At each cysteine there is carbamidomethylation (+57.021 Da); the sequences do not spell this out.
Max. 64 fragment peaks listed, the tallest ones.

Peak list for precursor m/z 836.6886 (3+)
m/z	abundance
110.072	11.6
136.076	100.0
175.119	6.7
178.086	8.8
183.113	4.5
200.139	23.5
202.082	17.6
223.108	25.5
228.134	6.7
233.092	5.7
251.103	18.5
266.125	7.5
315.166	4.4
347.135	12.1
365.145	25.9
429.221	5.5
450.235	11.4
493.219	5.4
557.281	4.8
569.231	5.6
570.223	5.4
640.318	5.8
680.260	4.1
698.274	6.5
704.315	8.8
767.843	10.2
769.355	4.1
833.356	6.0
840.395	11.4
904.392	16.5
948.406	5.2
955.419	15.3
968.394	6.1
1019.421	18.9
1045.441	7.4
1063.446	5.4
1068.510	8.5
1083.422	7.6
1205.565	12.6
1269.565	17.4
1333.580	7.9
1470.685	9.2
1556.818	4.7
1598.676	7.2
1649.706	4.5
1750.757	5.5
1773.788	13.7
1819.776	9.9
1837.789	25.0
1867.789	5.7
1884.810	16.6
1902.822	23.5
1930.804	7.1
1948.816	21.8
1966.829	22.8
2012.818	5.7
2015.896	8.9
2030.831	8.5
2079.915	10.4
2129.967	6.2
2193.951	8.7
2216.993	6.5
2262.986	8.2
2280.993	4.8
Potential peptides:
1. YSNIESTDHQHLDAEM(ox)QGNM(ox)R [90%]
PTMs: oxidation on M16 and oxidation on M20
Formula: C100H154N32O40S2
Bond coverage: 8 of 20
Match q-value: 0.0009
Precursor neutral mass: 2507.044 Da
Residues the ladder does not order: Y1-S2, E5-D8, H9-L12, A14-Q17, G18-M20
Ions assigned:
110.072  Imm-H
136.076  Imm-Y
175.119  y1
223.108  a2
233.092  b2-H2O
251.103  b2
315.166  int. SNI
347.135  b3-H2O
365.145  b3
429.221  y4-CH4SO
493.219  y4
557.281  y5-CH4SO
704.315  b12-H2O(2+)
833.356  y7-CH4SO
904.392  y8-CH4SO
968.394  y8
1019.421  y9-CH4SO
1083.422  y9
1269.565  y11-CH4SO
1598.676  y13
1649.706  y14-CH4SO
1750.757  y15-CH4SO
1837.789  y16-CH4SO
1966.829  y17-CH4SO
2012.818  y17-H2O
2030.831  y17
2079.915  y18-CH4SO
2193.951  y19-CH4SO
2280.993  y20-CH4SO

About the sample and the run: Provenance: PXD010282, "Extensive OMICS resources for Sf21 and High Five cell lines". The study's record names Spodoptera frugiperda and Trichoplusia ni. Experimental condition: strain: Sf21; material: cells; extract: tryptic peptides, high pH reversed-phase prefractionated; method: MaxQuant Andromeda peak list, HCD FTMS. Protein digestion was performed with trypsin. Charge deconvolution was applied to those fragments whose charge was readable.